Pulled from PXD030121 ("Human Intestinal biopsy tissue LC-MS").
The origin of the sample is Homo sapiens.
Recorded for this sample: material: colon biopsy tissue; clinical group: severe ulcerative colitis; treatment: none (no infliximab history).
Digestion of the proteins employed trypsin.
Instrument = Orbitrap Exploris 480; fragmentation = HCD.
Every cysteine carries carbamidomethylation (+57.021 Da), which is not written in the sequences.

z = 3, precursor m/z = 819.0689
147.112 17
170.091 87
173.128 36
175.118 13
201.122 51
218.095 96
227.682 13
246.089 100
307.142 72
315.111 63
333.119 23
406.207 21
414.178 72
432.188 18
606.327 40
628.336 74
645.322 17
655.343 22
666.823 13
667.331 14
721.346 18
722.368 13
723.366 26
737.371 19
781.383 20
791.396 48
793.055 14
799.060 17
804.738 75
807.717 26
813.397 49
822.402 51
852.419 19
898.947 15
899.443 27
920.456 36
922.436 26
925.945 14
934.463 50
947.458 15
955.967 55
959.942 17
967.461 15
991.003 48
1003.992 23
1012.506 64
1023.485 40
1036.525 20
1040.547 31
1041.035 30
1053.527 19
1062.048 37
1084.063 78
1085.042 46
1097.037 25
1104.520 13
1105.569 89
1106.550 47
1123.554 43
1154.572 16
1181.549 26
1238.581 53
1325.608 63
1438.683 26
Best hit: NMSVIAHVDHGK[+43.0058]STLTDSLVCK
Confidence in the match: fairly high
Modified residues: carbamylation on K12
Precursor mass error: -6.0 ppm
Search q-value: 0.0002
From protein: Elongation factor 2 (EEF2, P13639)
Protein positions: 21-42
Neutral mass: 2454.185 Da
Identified fragments: {"246.089": "b2", "218.095": "a2", "1105.569": "y20++", "414.178": "b4-H2O", "307.142": "y2", "1012.506": "y18++", "315.111": "b3-H2O", "955.967": "y17++", "201.122": "int. SL", "822.402": "y7", "813.397": "parent-NH3+++", "1106.550": "y10-NH3", "1123.554": "y10", "606.327": "y5", "1062.048": "y19++", "173.128": "int. SL-CO", "920.456": "y16++", "1097.037": "y20-NH3++", "333.119": "b3", "1003.992": "y18-NH3++", "406.207": "y3", "1036.525": "y9", "1053.527": "y19-NH3++", "737.371": "y20+++", "432.188": "b4", "721.346": "y6", "959.942": "b18-H2O++", "147.112": "y1", "947.458": "y17-NH3++", "967.461": "b9", "667.331": "y12-H2O++", "666.823": "b12++", "1104.520": "b10"}